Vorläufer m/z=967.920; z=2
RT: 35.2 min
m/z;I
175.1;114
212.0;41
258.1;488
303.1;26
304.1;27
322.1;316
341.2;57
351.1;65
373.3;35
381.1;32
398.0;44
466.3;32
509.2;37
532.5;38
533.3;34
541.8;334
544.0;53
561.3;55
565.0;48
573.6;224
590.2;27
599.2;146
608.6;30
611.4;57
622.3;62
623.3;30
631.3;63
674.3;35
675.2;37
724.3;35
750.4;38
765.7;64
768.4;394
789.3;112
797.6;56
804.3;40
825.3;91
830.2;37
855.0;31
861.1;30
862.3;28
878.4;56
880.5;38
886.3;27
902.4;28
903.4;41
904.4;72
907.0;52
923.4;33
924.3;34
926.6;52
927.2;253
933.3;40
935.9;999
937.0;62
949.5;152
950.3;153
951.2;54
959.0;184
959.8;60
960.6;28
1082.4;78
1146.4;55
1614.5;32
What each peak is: 175.1 y1 +R; 322.1 y2 +M(ox); 675.2 y5 +HTD; 804.3 y6 +E; 933.3 y7 +E; 1146.4 y9 +GR; 573.6 y9++; 212.0 b2 +NP; 341.2 b3 +E; 398.0 b4 +G; 561.3 b5 +Y; 674.3 b6 +I; 789.3 b7 +N(deam); 304.1 y2-H2O; 381.1 b4-NH3; 959.0 p-H2O++
Candidate sequences:
* NPEGYIN(deam)GREEHTDM(ox)R (0.99)
Mods: deamidation on N7 and oxidation on M15; Elemental formula: C78H119N25O31S; Intensity explained: 23%; Bonds covered: 11 of 15; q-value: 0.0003; Protein: dihydrofolate reductase (SPN3US_0058, G5DEF1); Organism: Salmonella phage; Precursor neutral mass: 1933.825 Da; Order taken from the database: N1-P2, G8-R9, H12-D14

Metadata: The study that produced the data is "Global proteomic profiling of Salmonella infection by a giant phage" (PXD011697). Organism: Salmonella phage SPN3US. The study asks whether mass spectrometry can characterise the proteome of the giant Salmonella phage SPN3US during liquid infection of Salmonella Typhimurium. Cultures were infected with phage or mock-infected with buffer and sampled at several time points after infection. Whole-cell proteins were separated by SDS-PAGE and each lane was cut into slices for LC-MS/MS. The sample: material: cells; medium: M9CA medium with glucose. The proteins were cleaved with trypsin. Spectra were acquired on Orbitrap Fusion Lumos. Fragment masses are of low resolution, good to about 0.5 m/z.